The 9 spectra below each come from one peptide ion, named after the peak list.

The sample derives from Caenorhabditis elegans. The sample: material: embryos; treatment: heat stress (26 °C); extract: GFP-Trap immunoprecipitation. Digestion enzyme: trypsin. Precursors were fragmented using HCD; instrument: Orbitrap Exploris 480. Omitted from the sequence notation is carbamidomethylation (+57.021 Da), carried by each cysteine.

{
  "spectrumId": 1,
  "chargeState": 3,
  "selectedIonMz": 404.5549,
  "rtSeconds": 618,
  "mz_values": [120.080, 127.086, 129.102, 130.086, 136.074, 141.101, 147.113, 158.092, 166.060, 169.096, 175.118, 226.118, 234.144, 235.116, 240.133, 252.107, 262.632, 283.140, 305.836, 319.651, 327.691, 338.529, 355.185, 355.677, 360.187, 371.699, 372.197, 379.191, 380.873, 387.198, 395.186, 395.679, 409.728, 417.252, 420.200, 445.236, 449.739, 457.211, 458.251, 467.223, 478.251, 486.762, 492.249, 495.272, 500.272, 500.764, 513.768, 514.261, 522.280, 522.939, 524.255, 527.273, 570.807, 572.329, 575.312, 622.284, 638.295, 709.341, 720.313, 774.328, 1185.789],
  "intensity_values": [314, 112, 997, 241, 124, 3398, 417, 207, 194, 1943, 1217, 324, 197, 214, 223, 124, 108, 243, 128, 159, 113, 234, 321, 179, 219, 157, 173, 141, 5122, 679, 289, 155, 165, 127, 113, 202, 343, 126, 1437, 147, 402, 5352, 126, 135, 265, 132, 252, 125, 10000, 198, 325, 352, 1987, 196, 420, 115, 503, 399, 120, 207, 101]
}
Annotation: 175.118 = y1 +R, 575.312 = y5, 409.728 = y7^2 +SR, 458.251 = y8^2 +P, 486.762 = y9^2 +G, 522.280 = y10^2 +A, 570.807 = y11^2 +P, 380.873 = y11^3, 169.096 = b2 +AP, 240.133 = b3 +A, 158.092 = y1-17, 360.187 = y3-17, 449.739 = y8-17^2, 478.251 = y9-17^2, 513.768 = y10-17^2, 141.101 = a2, 226.118 = int PAG
Putative peptide: APAGPSRPTTTR
Confidence: almost certain
Monoisotopic mass: 1210.6418 Da
Protein match: Microtubule-associated protein homolog maph-1.1 (maph-1.1, P91859)
Measured neutral mass: 1210.643 Da
Order taken from the database: S6-R7, P8-T11

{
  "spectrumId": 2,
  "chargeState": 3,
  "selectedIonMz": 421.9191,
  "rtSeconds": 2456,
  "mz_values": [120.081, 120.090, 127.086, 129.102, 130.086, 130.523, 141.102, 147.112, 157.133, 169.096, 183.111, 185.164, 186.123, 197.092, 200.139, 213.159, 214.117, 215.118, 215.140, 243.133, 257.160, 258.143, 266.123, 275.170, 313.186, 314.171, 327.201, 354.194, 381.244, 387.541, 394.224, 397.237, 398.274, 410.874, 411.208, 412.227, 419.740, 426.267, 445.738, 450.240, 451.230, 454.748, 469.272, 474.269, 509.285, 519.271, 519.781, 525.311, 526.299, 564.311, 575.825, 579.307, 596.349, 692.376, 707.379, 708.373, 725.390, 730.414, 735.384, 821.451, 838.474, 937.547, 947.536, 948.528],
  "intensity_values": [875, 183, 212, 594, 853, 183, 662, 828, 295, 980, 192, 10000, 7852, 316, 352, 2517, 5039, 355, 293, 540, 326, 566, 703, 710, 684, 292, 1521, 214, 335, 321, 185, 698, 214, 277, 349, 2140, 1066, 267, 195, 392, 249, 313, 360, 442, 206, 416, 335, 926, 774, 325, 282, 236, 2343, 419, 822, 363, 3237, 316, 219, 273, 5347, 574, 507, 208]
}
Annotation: 147.112 = y1 +K, 275.170 = y2 +Q, 412.227 = y3 +H, 525.311 = y4 +I, 596.349 = y5 +A, 725.390 = y6 +E, 838.474 = y7 +L, 419.740 = y7^2, 937.547 = y8 +V, 469.272 = y8^2, 313.186 = y8^3, 526.299 = y9^2 +N, 575.825 = y10^2 +V, 213.159 = b2 +LV, 327.201 = b3 +N, 426.267 = b4 +V, 129.102 = y1-18, 130.086 = y1-17, 257.160 = y2-18, 258.143 = y2-17, 707.379 = y6-18, 354.194 = y6-18^2, 821.451 = y7-17, 185.164 = a2, 398.274 = a4, 186.123 = int VN-28, 214.117 = int VN, 243.133 = int LE, 266.123 = int HQ, 314.171 = int LEA, 450.240 = int AIHQ, 451.230 = int EAIH, 215.118 = int VN 13C
Putative peptide: LVNVLEAIHQK
Confidence: almost certain
Monoisotopic mass: 1262.7347 Da
Protein match: non-specific serine/threonine protein kinase (CELE_E02H4.6, G5EFL7)
Measured neutral mass: 1262.735 Da
Order taken from the database: none

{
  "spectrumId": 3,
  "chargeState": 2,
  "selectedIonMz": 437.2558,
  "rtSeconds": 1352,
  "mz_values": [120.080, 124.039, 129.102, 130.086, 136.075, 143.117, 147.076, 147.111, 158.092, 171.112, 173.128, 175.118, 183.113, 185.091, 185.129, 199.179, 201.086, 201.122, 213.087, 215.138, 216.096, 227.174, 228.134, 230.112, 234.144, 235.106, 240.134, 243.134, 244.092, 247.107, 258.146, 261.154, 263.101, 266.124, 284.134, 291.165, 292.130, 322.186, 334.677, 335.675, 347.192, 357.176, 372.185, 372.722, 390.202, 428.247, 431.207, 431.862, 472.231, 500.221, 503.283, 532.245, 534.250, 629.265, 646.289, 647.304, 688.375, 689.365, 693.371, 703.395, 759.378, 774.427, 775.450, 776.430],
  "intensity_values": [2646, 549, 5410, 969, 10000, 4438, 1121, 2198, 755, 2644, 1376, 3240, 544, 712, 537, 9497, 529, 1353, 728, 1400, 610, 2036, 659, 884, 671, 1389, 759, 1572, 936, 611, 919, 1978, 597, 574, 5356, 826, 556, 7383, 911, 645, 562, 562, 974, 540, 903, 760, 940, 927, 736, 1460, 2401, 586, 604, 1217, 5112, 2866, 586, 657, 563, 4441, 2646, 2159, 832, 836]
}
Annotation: 147.111 = y1 +K, 261.154 = y2 +N, 390.202 = y3 +E, 503.283 = y4 +L, 703.395 = y6 +SI, 774.427 = y7 +A, 171.112 = b2 +VA, 258.146 = b3 +S, 129.102 = y1-18, 130.086 = y1-17, 372.185 = y3-18, 243.134 = y4-18^2, 240.134 = b3-18, 143.117 = a2, 428.247 = p-18^2, 357.176 = int LEN
Putative peptide: VASILENK
Confidence: almost certain
Monoisotopic mass: 872.4967 Da
Protein match: Protein tost-1 (tost-1, Q18490)
Measured neutral mass: 872.497 Da
Order taken from the database: none

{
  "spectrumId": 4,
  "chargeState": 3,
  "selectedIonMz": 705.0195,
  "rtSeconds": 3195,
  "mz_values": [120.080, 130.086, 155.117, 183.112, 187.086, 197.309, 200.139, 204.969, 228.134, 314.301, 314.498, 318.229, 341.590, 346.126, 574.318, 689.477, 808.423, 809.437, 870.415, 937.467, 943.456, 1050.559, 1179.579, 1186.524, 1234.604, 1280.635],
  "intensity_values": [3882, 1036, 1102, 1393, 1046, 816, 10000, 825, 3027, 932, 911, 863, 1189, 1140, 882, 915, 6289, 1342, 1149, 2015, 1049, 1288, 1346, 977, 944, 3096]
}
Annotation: 574.318 = y5, 808.423 = y7 +PH, 937.467 = y8 +E, 1050.559 = y9 +L, 1179.579 = y10 +E, 1280.635 = y11 +T, 943.456 = y16^2, 228.134 = b2 +NL, 130.086 = y1-17, 200.139 = a2, 120.080 = imm(F)
Putative peptide: NLFSEEITELEPHDAQLK
Confidence: highly likely
Monoisotopic mass: 2112.0375 Da
Protein match: Uncharacterized protein F21D5.5 (F21D5.5, Q19683)
Measured neutral mass: 2112.037 Da
Order taken from the database: N1-L2, F3-I7, P12-H13, D14-K18

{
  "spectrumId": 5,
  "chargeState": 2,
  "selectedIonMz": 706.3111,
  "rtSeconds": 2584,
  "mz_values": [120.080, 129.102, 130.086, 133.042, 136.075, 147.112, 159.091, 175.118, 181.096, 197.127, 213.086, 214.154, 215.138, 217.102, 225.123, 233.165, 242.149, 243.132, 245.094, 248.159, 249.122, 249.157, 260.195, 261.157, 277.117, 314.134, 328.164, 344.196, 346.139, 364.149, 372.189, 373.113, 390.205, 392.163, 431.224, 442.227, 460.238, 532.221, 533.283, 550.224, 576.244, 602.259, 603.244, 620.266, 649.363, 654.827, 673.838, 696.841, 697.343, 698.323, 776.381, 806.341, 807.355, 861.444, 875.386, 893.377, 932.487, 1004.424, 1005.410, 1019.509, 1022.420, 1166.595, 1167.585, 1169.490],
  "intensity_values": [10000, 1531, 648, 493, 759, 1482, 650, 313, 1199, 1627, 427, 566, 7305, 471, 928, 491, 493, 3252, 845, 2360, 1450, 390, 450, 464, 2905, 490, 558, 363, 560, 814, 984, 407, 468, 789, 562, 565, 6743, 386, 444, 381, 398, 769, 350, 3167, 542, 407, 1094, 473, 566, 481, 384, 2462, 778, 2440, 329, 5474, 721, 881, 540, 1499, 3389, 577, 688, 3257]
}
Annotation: 147.112 = y1 +K, 248.159 = y2 +T, 460.238 = y4 +PD, 620.266 = y5 +C, 806.341 = y6 +W, 893.377 = y7 +S, 1022.420 = y8 +E, 1169.490 = y9 +F, 243.132 = b2 +EL, 390.205 = b3 +F, 129.102 = y1-18, 130.086 = y1-17, 442.227 = y4-18, 602.259 = y5-18, 603.244 = y5-17, 576.244 = y9-18^2, 225.123 = b2-18, 372.189 = b3-18, 215.138 = a2, 213.086 = int PD, 233.165 = int LF-28, 249.122 = int FE-28, 261.157 = int LF, 277.117 = int FE, 314.134 = int PDT, 346.139 = int FES-18, 364.149 = int FES, 373.113 = int CPD, 550.224 = int FESW, 120.080 = imm(F), 133.042 = imm(C(cam)), 159.091 = imm(W)
Putative peptide: ELFESWCPDTK
Confidence: almost certain
Monoisotopic mass: 1410.6126 Da
Protein match: Cleavage and polyadenylation specificity factor subunit 3 (cpsf-3, Q95PY8)
Measured neutral mass: 1410.608 Da
Order taken from the database: E1-L2, P8-D9

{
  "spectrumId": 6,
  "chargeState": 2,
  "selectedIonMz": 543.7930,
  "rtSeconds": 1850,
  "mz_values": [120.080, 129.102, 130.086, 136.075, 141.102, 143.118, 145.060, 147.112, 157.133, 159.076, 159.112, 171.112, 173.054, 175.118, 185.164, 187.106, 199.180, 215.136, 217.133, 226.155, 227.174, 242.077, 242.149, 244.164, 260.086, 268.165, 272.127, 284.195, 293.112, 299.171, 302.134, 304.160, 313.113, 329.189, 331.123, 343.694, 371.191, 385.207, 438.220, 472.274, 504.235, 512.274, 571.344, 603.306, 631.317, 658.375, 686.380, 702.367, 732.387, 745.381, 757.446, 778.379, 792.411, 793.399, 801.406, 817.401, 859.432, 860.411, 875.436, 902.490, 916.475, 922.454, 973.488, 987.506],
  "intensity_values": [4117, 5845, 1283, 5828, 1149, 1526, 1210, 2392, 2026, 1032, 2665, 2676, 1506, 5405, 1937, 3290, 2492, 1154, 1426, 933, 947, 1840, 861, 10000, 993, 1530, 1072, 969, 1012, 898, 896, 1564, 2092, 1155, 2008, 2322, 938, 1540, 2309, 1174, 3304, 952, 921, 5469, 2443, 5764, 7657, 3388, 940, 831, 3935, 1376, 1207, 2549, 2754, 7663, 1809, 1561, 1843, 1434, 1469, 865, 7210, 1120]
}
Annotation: 175.118 = y1 +R, 304.160 = y2 +E, 504.235 = y4 +AE, 603.306 = y5 +V, 702.367 = y6 +V, 817.401 = y7 +D, 916.475 = y8 +V, 973.488 = y9 +G, 171.112 = b2 +IG, 385.207 = b4 +VD, 143.118 = a2, 371.191 = int GVDV
Putative peptide: IGVDVVAEER
Confidence: almost certain
Monoisotopic mass: 1085.5717 Da
Protein match: Meiotic spindle formation protein 2 (mei-2, O44740)
Measured neutral mass: 1085.571 Da
Order taken from the database: A7-E8

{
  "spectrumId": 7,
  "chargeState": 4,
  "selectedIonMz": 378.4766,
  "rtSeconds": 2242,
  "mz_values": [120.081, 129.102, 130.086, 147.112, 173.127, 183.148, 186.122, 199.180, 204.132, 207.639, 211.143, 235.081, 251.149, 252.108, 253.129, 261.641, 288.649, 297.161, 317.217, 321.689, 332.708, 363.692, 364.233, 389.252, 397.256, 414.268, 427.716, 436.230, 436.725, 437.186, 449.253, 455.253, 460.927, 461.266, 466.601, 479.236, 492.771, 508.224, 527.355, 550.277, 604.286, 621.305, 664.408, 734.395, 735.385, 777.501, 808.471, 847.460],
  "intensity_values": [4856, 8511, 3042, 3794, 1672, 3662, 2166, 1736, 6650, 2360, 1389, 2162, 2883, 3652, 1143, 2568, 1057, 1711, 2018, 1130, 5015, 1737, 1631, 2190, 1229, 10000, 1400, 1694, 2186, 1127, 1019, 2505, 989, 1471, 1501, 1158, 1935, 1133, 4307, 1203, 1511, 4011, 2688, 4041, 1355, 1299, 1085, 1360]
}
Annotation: 147.112 = y1 +K, 204.132 = y2 +G, 317.217 = y3 +I, 414.268 = y4 +P, 207.639 = y4^2, 527.355 = y5 +L, 664.408 = y6 +H, 332.708 = y6^2, 777.501 = y7 +I, 389.252 = y7^2, 466.601 = y13^3, 479.236 = b4, 550.277 = b5 +A, 621.305 = b6 +A, 734.395 = b7 +L, 492.771 = b9^2 +IH, 129.102 = y1-18, 130.086 = y1-17, 186.122 = y2-18, 604.286 = b6-17, 183.148 = int LP-28, 211.143 = int LP, 251.149 = int IH, 252.108 = int NH, 364.233 = int LIH, 437.186 = int NHNA
Putative peptide: LNHNAALIHLPIGK
Confidence: almost certain
Monoisotopic mass: 1509.8780 Da
Protein match: Elongation factor G, mitochondrial (gfm-1, Q9XV52)
Measured neutral mass: 1509.877 Da
Order taken from the database: N2-N4

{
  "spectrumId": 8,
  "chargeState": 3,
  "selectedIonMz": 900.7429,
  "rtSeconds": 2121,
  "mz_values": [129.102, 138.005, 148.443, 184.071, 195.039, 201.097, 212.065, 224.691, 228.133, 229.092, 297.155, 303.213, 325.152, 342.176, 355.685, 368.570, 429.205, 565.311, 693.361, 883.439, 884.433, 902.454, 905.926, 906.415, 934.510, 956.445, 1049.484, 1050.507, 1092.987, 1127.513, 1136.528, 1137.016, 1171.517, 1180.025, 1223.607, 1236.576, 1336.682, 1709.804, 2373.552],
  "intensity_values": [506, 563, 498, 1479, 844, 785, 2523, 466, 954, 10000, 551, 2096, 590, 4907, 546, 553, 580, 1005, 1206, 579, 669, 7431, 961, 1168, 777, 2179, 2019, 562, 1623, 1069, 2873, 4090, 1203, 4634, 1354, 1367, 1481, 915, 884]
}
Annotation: 303.213 = y2 +RK, 565.311 = y4 +FD, 693.361 = y5 +Q, 934.510 = y7 +QL, 1223.607 = y10 +SSD, 1336.682 = y11 +L, 1709.804 = y14 +EED, 905.926 = y15^2 +T, 956.445 = y16^2 +T, 1049.484 = y18^2 +GE, 1092.987 = y19^2 +S, 1136.528 = y20^2 +S, 1180.025 = y21^2 +S, 1236.576 = y22^2 +L, 229.092 = b2 +NN, 342.176 = b3 +L, 429.205 = b4 +S, 129.102 = y1-18, 1127.513 = y20-18^2, 1171.517 = y21-17^2, 212.065 = b2-17, 325.152 = b3-17, 201.097 = a2, 228.133 = int NL
Putative peptide: NNLSSSGETTEEDLSSDQLQFDRK
Confidence: almost certain
Monoisotopic mass: 2699.2158 Da
Protein match: Serine/threonine-protein phosphatase 2A regulatory subunit sur-6 (sur-6, G5EDR3)
Measured neutral mass: 2699.207 Da
Order taken from the database: G7-E8, E11-D13, S15-D17, Q18-L19, F21-D22, R23-K24

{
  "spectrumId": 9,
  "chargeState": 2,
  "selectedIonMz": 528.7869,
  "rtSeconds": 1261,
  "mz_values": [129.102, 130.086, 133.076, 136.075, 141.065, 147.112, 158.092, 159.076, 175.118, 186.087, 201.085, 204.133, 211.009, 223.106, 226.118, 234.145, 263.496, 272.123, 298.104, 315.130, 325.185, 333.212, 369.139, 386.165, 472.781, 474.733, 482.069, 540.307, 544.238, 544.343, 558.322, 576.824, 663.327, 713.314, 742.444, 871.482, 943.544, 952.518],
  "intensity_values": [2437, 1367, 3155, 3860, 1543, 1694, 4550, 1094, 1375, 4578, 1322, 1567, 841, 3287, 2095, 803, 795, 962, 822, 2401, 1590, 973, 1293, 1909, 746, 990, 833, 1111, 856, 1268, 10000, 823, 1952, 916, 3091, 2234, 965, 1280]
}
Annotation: 147.112 = y1 +K, 234.145 = y2 +S, 333.212 = y3 +V, 558.322 = y5 +PQ, 742.444 = y7 +AI, 871.482 = y8 +E, 186.087 = b2 +NA, 315.130 = b3 +E, 386.165 = b4 +A, 129.102 = y1-18, 130.086 = y1-17, 540.307 = y5-18, 298.104 = b3-17, 369.139 = b4-17, 158.092 = a2, 201.085 = int AE, 226.118 = int PQ, 272.123 = int AEA, 325.185 = int PQV
Putative peptide: NAEAIPQVSK
Confidence: almost certain
Monoisotopic mass: 1055.5611 Da
Protein match: Retinol dehydrogenase 12-like (dhs-1, P91013)
Measured neutral mass: 1055.559 Da
Order taken from the database: N1-A2, P6-Q7